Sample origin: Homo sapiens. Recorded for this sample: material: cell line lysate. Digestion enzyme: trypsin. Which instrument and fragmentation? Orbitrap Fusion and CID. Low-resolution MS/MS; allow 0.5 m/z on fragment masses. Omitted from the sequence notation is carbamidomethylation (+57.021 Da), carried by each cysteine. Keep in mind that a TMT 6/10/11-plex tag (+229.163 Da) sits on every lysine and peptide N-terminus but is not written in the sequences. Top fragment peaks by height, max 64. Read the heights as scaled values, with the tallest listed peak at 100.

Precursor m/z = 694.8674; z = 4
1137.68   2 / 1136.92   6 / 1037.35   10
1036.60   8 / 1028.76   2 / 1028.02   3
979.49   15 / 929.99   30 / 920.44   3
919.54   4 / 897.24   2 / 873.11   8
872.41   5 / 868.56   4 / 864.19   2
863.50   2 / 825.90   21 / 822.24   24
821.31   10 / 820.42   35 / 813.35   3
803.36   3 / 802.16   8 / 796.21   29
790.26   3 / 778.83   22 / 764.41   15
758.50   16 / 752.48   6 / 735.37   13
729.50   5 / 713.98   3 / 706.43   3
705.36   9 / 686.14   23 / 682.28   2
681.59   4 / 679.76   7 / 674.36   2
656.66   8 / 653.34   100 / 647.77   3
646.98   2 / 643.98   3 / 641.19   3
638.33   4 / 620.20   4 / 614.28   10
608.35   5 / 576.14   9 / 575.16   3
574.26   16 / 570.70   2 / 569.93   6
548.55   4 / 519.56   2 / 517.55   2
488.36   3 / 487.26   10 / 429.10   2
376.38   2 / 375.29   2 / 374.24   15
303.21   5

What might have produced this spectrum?
LLISLSQGNRDESTNVDMSLAQR
Posterior probability: 99%
Lower-ranked matches: n/a

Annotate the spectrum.
303.21 → y2
374.24 → y3
375.29 → y3 isotope
487.26 → y4
488.36 → y4 isotope
574.26 → y5
575.16 → y5 isotope
705.36 → y6
706.43 → y6 isotope
713.98 → b11(2+)
778.83 → b12(2+)
820.42 → y7
821.31 → y7 isotope
822.24 → b13(2+)
868.56 → y15(2+)
872.41 → b14(2+)
919.54 → y8
929.99 → b15(2+)
979.49 → b16(2+)
1036.60 → b17(2+)

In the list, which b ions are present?
b11, b12, b13, b14, b15, b16 and b17.

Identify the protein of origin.
Annexin A11 (ANXA11, P50995), residues 337 to 359.

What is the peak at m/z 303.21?
For m/z 303.21, the assignment is y2: the last 2 residues (QR), charge 1+.